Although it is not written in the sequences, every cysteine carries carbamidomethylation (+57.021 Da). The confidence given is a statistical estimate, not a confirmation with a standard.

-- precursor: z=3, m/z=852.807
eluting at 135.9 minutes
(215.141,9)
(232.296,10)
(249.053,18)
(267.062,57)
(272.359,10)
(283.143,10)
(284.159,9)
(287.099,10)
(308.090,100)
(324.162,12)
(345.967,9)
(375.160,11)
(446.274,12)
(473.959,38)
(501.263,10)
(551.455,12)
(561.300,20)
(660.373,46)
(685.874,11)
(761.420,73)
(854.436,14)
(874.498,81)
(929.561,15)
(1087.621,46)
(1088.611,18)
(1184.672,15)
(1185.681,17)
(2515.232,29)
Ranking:
1. GDNILSTLKEIWVNVLTVDSIAR: fairly high
Modified residues: none
Formula: C114H190N30O36
Intensity explained: 47%
Cleavages seen: 9 of 22
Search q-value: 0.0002
Measured neutral mass: 2555.399 Da
Marked peaks: y8 874.498 | y7 761.420 | y6 660.373 | y10 1087.621 | y5 561.300 | b11 isotope 1185.681 | b11 1184.672 | y4 446.274 | b12^2 685.874 | b3 287.099 | internal TL 215.141

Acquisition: Recorded for this sample: organism: Ixodes scapularis; material: saliva. Digestion was done with trypsin. The instrument was Q Exactive.